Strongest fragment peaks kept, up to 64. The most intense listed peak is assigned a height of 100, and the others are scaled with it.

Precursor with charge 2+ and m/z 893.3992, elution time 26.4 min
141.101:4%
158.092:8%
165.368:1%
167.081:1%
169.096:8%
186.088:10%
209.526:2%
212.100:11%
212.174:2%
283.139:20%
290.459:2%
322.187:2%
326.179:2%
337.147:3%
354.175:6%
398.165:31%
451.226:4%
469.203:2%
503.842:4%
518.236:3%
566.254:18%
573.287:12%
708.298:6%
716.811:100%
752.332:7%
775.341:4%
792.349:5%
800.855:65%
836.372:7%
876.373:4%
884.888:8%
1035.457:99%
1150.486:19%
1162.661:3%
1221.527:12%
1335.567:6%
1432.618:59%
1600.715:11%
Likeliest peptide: NAPAPNADPYSDNHFR
How sure: 99%
Other possibilities: none close
Modifications: none | Molecular formula: C77H108N24O26 | Calculated mass: 1784.7867 Da | Error: -1.6 ppm | Bonds covered: 11 of 15 | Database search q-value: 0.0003 | Source protein: Phragmoplastin DRP1C (DRP1C, Q8LF21) | Protein positions: 509-524 | Organism: Arabidopsis thaliana | Observed mass: 1784.784 Da
Assignments:
  141.101 int(AP-CO)
  158.092 a2
  169.096 int(AP)
  186.088 b2
  212.100 int(PN)
  283.139 b3
  322.187 y2
  326.179 a4
  337.147 b4-NH3
  354.175 b4
  398.165 int(PNAD)
  451.226 b5
  518.236 y8++
  566.254 int(PAPNAD)
  573.287 y4
  708.298 y12-NH3++
  716.811 y12++
  752.332 y13++
  775.341 y6
  792.349 y14-NH3++
  800.855 y14++
  836.372 y15++
  884.888 parent-NH3++
  1035.457 y8
  1150.486 y9
  1221.527 y10
  1335.567 y11
  1432.618 y12
  1600.715 y14

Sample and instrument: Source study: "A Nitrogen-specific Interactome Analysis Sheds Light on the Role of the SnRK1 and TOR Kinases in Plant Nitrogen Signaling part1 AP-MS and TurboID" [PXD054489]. Organism: Arabidopsis thaliana. Digestion of the proteins employed trypsin. Instrument = Q Exactive.